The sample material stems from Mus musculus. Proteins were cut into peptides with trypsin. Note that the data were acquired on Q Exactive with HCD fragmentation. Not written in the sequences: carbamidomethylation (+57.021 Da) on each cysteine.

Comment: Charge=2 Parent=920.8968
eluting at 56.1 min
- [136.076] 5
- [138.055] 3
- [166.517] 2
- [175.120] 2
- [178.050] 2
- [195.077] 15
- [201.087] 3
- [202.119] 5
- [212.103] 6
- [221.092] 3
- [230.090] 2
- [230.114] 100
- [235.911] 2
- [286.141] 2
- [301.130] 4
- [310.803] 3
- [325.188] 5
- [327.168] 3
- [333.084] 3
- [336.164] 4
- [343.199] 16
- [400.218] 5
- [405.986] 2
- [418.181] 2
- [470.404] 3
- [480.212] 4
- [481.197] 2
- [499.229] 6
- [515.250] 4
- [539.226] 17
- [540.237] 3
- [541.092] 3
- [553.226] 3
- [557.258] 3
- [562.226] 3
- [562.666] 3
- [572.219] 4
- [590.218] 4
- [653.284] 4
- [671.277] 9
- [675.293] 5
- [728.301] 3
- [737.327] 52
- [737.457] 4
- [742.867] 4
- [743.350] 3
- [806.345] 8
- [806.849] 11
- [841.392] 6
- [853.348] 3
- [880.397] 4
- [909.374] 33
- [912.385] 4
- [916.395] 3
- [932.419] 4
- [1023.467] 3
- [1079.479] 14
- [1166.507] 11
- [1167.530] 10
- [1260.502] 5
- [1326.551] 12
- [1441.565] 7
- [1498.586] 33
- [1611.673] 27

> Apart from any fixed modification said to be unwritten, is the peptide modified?
No, nothing to report.

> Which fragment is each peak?
539.226 y4; 737.327 y6 +PT; 909.374 y8 +GD; 1079.479 y10 +GI; 540.237 y10(2+); 1166.507 y11 +S; 1326.551 y12 +C; 1441.565 y13 +D; 1498.586 y14 +G; 1611.673 y15 +L; 806.345 y15(2+); 230.114 b2 +TQ; 343.199 b3 +L; 400.218 b4 +G; 515.250 b5 +D; 932.419 b9; 221.092 y2-H2O; 212.103 b2-H2O; 325.188 b3-H2O; 202.119 a2; 912.385 prec-NH3(2+); 286.141 internal LGD; 301.130 internal HY; 333.084 internal GDC; 336.164 internal PTH; 499.229 internal PTHY; 136.076 Imm-Y; 806.849 y15(2+) isotope

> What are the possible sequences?
TQLGDCSGIGDPTHYGY
How sure: almost certain, 99%

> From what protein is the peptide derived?
Sodium/potassium-transporting ATPase subunit beta-2 (Atp1b2, P14231), residues 155 to 171.